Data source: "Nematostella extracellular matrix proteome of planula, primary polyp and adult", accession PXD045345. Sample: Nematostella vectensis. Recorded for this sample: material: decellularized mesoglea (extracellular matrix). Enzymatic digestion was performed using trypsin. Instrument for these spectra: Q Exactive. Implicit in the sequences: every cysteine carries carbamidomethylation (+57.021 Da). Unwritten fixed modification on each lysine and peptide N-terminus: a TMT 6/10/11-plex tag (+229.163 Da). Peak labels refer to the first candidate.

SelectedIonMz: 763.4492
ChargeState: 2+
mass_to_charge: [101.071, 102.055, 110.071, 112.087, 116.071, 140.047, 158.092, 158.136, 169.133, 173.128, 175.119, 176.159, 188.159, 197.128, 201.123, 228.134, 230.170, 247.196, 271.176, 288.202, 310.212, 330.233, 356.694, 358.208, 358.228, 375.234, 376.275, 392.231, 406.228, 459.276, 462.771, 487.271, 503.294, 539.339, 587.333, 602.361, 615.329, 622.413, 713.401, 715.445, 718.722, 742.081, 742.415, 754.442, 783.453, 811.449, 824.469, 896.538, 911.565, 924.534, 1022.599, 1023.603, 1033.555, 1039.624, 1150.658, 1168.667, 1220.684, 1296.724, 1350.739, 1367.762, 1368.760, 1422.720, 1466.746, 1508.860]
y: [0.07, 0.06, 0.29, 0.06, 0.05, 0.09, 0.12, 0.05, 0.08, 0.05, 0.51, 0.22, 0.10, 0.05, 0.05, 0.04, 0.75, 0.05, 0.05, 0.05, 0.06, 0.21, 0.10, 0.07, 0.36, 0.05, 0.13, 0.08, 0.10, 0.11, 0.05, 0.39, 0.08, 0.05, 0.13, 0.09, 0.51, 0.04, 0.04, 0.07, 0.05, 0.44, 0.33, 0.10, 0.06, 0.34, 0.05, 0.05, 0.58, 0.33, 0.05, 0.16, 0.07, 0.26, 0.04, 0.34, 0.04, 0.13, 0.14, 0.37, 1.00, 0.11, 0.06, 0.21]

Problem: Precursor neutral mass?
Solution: With 1.00728 as the proton mass, (m/z − 1.00728) × 2 = 1524.884 Da.

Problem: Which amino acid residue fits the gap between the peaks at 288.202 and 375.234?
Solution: Spacing 87.032 -> serine (S), residue mass 87.032.

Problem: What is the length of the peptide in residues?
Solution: Residue count: 11.

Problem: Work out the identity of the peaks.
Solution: y1 175.12; y2 288.20; y3 375.23; y4 503.29; y5 602.36; y6 715.45; y8 911.57; y9 1039.62; y10 1168.67; b1 358.23; b2 487.27; b3 615.33; b5 811.45; b6 924.53; b7 1023.60; y1-NH3 158.09; y2-NH3 271.18; y3-NH3 358.21; y9-NH3 1022.60; y10-H2O 1150.66; b9-H2O 1220.68; a1 330.23; a2 459.28; a3 587.33; a5 783.45; a6 896.54; prec-H2O²⁺ 754.44; internal-PV-CO 169.13; internal-SL-CO 173.13; internal-PV 197.13; internal-SL 201.12; internal-VQ 228.13; internal-PVI 310.21; imm Q 101.07; imm E 102.06; imm R-NH3 112.09; intact tag 230.17

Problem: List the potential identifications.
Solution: {"QEQPVIVQSLR": "99%"}

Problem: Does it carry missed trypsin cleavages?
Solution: It has none.